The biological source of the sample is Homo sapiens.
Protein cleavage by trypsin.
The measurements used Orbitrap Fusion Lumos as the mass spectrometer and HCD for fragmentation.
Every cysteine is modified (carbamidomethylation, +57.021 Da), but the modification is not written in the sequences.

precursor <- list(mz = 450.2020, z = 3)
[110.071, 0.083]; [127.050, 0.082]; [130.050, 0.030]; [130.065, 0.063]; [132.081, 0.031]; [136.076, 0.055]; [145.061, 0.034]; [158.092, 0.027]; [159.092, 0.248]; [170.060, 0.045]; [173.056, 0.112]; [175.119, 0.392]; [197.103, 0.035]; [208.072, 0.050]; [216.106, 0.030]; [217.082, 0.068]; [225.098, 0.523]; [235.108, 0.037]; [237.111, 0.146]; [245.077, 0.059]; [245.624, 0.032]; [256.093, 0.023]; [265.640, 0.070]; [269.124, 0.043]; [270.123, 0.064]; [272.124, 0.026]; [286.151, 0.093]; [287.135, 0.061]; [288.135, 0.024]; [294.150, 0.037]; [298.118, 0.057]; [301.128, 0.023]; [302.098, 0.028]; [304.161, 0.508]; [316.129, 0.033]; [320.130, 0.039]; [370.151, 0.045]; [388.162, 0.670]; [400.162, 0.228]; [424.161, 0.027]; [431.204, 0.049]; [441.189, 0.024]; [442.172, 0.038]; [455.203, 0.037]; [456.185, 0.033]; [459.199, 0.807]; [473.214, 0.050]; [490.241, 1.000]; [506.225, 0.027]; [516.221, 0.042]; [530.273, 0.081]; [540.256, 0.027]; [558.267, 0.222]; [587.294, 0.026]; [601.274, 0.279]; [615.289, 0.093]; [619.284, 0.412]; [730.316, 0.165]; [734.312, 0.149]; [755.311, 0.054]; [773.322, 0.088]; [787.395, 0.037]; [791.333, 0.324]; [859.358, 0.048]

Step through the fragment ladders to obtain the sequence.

For precursor m/z 450.2020 and charge 3+: neutral mass 1347.584 Da.

Start at 19.018 (water plus a proton) and follow the y series from the C-terminus:
y1 175.119: +156.101 = R
y2 304.161: +129.042 = E
y3 490.241: +186.080 = W
y4 619.284: +129.043 = E
y5 734.312: +115.028 = D
y6 791.333: +57.021 = G
From the end of the y ladder to the whole peptide (MH+): 557.26 = an unresolved gap

The b series goes from the N-terminus, and its starting value is a proton (1.007):
b2 225.098: +224.091 = a gap that could be H + S
b3 388.162: +163.064 = Y
b4 459.199: +71.037 = A
b5 558.267: +99.068 = V
b6 615.289: +57.022 = G
b7 730.316: +115.027 = D
b8 859.358: +129.042 = E
From: last b ion; to: whole peptide (MH+ - H2O); difference: 471.22 = an unresolved gap

From these steps alone: <gap 224.091>YAVGDEWER.

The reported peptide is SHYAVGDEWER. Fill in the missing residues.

SH accounts for the 224.091 gap (calc. 224.091).
Peptide mass: 1347.584 Da (calculated).

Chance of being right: 99%
Matched peaks: 110.07 is immonium H, 136.08 is immonium Y, 145.06 is int. GD-CO, 158.09 is y1-NH3, 159.09 is immonium W, 173.06 is int. GD, 175.12 is y1, 197.10 is a2, 217.08 is int. DE-CO, 225.10 is b2, 235.11 is int. YA, 237.11 is y3-NH3^2+, 245.08 is int. DE, 245.62 is y3^2+, 272.12 is int. VGD, 286.15 is y2-H2O, 287.14 is y2-NH3, 288.14 is int. EW-CO, 298.12 is int. EW-H2O, 301.13 is int. HY, 302.10 is int. GDE, 304.16 is y2, 316.13 is int. EW, 370.15 is b3-H2O, 388.16 is b3, 431.20 is a4, 441.19 is b4-H2O, 459.20 is b4, 473.21 is y3-NH3, 490.24 is y3, 530.27 is a5, 540.26 is b5-H2O, 558.27 is b5, 587.29 is a6, 601.27 is y4-H2O, 615.29 is b6, 619.28 is y4, 730.32 is b7, 734.31 is y5, 773.32 is y6-H2O, 791.33 is y6, 859.36 is b8